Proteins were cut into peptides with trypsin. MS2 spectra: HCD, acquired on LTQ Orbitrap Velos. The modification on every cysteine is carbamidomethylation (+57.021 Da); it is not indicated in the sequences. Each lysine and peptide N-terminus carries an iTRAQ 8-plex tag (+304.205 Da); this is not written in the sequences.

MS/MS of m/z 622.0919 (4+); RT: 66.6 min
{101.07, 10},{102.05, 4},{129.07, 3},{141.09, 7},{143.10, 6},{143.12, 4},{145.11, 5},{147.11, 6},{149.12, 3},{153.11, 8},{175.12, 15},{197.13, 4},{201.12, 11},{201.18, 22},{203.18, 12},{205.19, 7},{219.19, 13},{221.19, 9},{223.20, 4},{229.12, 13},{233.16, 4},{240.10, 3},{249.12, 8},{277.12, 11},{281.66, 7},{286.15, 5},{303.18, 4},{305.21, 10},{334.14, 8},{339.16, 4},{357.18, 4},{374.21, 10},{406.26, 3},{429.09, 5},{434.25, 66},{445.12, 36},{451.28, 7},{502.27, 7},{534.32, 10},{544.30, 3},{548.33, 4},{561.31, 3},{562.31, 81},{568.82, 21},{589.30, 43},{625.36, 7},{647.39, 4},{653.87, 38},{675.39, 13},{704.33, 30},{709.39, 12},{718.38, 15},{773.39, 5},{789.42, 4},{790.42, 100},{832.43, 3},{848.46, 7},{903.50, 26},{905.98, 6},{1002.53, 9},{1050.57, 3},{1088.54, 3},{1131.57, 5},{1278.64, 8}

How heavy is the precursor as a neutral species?
Using (m/z − 1.00728) × 4, the mass is 2484.338 Da.

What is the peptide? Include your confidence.
EQIDIFEGIKDSQAQR 99%

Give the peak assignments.
175.12: y1, 303.18: y2, 374.21: y3, 502.27: y4, 589.30: y5, 704.33: y6, 568.82: y7++, 625.36: y8++, 653.87: y9++, 718.38: y10++, 848.46: y12++, 905.98: y13++, 434.25: b1, 562.31: b2, 675.39: b3, 790.42: b4, 903.50: b5, 1050.57: b6, 286.15: y2-NH3, 357.18: y3-NH3, 709.39: y10-H2O++, 544.30: b2-H2O, 773.39: b4-NH3, 406.26: a1, 534.32: a2, 647.39: a3, 201.12: internal ID-CO, 229.12: internal ID, 249.12: internal FE-CO, 277.12: internal FE, 334.14: internal FEG, 548.33: internal KD, 101.07: Q immonium, 102.05: E immonium, 305.21: whole tag